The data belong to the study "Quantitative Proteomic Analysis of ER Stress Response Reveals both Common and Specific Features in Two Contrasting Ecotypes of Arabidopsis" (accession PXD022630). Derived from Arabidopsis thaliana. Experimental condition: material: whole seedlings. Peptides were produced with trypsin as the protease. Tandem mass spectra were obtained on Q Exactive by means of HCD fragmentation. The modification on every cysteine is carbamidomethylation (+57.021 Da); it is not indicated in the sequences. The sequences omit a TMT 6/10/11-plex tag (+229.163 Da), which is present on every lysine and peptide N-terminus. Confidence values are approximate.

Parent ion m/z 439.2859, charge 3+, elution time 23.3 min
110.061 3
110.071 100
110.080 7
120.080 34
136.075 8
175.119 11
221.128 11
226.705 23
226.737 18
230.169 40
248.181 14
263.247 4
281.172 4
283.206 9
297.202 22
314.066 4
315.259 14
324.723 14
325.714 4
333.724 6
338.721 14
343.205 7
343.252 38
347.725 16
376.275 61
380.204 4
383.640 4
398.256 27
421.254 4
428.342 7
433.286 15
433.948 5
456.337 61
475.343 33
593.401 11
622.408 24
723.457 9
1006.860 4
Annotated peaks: 110.071 (immonium H), 120.080 (immonium F), 230.169 (cleaved tag), 297.202 (b3++), 315.259 (a1), 338.721 (b4-H2O++), 343.252 (b1), 347.725 (b4++), 376.275 (y1), 421.254 (b5++), 428.342 (a2), 433.286 (p-H2O+++), 456.337 (b2), 475.343 (y2), 593.401 (b3), 622.408 (y3), 723.457 (y4)
Putative peptide: LIHTFVK [0.99]
Mods: only the fixed ones; Molecular formula: C58[13C]8H108N12[15N]2O13; Theoretical neutral mass: 1314.8429 Da; Measured neutral mass: 1314.836 Da; Residues the ladder does not order: none